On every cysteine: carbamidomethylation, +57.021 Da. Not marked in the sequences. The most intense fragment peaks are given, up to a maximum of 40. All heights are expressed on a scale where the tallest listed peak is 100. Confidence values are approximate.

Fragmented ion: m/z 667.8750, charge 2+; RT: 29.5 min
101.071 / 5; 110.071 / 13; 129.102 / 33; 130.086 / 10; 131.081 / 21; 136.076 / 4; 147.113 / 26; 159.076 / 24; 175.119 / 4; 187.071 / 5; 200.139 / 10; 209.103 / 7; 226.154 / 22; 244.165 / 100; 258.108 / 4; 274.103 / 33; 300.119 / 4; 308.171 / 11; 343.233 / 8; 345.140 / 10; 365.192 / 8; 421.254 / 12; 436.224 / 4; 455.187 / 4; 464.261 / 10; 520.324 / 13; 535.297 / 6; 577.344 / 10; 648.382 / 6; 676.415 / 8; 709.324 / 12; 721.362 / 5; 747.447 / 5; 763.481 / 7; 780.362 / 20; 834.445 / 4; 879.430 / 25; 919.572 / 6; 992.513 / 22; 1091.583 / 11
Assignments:
- immonium H, 110.071
- y(1)-H2O, 129.102
- y(1)-NH3, 130.086
- a(2), 131.081
- y(1), 147.113
- b(2), 159.076
- internal-AD, 187.071
- internal-HA, 209.103
- y(2)-H2O, 226.154
- y(2), 244.165
- internal-ADA, 258.108
- b(3), 274.103
- internal-VHA, 308.171
- y(3), 343.233
- b(4), 345.140
- internal-AGVH, 365.192
- internal-HAVI, 421.254
- b(6)-H2O, 455.187
- b(8), 709.324
- y(7), 763.481
- b(9), 780.362
- b(10), 879.430
- y(9), 919.572
- b(11), 992.513
- b(12), 1091.583
Rank 1: SADAAGVHAVIVPK (prob. 99%)
Elemental formula: C59H99N17O18
Calculated mass: 1333.7354 Da
Share of listed intensity explained: 82%
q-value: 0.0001
Protein: 23S rRNA (guanosine-2'-O-)-methyltransferase RlmB (rlmB, P63179)
Location: 115-128
Species: Escherichia coli
Measured neutral mass: 1333.735 Da
Order taken from the database: S1-A2, G6-V7

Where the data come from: Sample: Escherichia coli. For digestion, trypsin was used. Instrument = Q Exactive; fragmentation = HCD.